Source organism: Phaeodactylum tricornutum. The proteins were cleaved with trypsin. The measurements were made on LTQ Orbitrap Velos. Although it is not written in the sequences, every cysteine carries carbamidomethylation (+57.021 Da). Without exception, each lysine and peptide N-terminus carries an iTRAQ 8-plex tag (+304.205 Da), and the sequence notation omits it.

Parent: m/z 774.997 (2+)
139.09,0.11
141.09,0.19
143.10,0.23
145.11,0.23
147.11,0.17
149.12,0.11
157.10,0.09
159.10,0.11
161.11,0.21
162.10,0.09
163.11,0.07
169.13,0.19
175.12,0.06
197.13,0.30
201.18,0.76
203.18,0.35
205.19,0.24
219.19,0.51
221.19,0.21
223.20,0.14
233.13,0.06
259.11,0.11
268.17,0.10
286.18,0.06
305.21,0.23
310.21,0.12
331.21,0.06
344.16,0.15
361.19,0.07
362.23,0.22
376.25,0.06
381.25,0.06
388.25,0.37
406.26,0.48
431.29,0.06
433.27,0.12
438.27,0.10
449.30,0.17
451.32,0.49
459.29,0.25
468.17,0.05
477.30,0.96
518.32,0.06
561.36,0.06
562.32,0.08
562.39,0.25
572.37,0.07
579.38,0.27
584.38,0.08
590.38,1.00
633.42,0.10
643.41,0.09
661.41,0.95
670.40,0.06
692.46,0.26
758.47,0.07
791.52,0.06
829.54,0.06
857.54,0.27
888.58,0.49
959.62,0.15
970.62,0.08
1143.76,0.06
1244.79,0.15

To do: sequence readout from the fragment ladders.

Since the precursor at m/z 774.997 has charge 2+, its neutral mass is 1547.979 Da.

For the y series, read from the C-terminus and start from water plus a proton (19.018):
y1 451.32: +432.30 = K(+304.21)
y2 579.38: +128.06 = Q
y3 692.46: +113.08 = L/I
y4 791.52: +99.06 = V
y5 888.58: +97.06 = P
y6 959.62: +71.04 = A
Gap from the last y ion to MH+: 589.37 = a gap (could be E + R, or V + W, after taking off the terminal +304.21, in either order)

In the b series, reading runs from the N-terminus and begins at a proton (1.007):
b1 406.26: +405.25 = T with the terminal +304.21
b2 477.30: +71.04 = A
b3 590.38: +113.08 = L/I
b4 661.41: +71.03 = A
b5 758.47: +97.06 = P
b6 857.54: +99.07 = V
b7 970.62: +113.08 = L/I
Delta mass, final b ion to full peptide (MH+ minus water): 560.36 = a gap (could be K(+304.21) + Q, in either order)

The matched sequence, TALAPVIQK, has a theoretical mass of 1547.986 Da. Caveat: nothing in these steps tells L from I.

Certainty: high, 99%
Fragment annotation: PV-CO internal 169.13 | PV internal 197.13 | APV internal 268.17 | whole tag 305.21 | PVI internal 310.21 | LAPV internal 381.25 | b1 406.26 | PVIQ internal 438.27 | a2 449.30 | y1 451.32 | b2-H2O 459.29 | b2 477.30 | y2-H2O 561.36 | y8 2+ 572.37 | y2 579.38 | b3 590.38 | a4 633.42 | b4-H2O 643.41 | b4 661.41 | y3 692.46 | b5 758.47 | y4 791.52 | a6 829.54 | b6 857.54 | y5 888.58 | y6 959.62 | b7 970.62